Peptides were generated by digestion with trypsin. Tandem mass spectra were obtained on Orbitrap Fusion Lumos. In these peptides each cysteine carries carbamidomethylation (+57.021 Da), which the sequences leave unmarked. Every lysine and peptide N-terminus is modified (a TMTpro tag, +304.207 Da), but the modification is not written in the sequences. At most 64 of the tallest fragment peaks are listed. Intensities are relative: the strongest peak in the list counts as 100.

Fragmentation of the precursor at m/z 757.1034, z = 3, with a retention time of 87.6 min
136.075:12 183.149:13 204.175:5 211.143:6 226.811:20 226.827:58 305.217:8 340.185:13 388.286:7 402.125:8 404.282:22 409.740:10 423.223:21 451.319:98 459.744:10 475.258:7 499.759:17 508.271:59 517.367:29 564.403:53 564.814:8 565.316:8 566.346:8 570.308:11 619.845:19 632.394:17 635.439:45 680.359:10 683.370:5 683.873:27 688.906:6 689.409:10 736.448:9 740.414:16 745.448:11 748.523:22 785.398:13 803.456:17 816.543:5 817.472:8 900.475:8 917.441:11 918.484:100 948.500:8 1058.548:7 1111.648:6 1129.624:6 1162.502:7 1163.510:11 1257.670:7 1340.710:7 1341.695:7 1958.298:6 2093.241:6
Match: VIN[+0.9840]GNDPIETYLALK
Estimated confidence: almost certain, 99%
Next best: none
Calculated monoisotopic mass: 2268.2862 Da
Error: +0.9 ppm
Share of listed intensity explained: 52%
Source protein: 2-oxoisovalerate dehydrogenase subunit alpha (Bd0972, Q6MP90)
Protein positions: 258-272
Organism: Bdellovibrio bacteriovorus
Neutral mass: 2268.288 Da
Stretches of unproven order: P7-E9, T10-Y11
Fragment matches: 451.319 [y1 +K], 564.403 [y2 +L], 635.439 [y3 +A], 748.523 [y4 +L], 404.282 [b1 +V], 517.367 [b2 +I], 632.394 [b3 +N[+0.9840]], 689.409 [b4 +G], 803.456 [b5 +N], 918.484 [b6 +D], 1257.670 [b9 +PIE], 900.475 [b6-H2O], 1340.710 [b10-H2O], 1341.695 [b10-NH3], 183.149 [internal PI-CO], 211.143 [internal PI], 340.185 [internal PIE], 402.125 [internal N[+0.9840]GND], 136.075 [imm(Y)]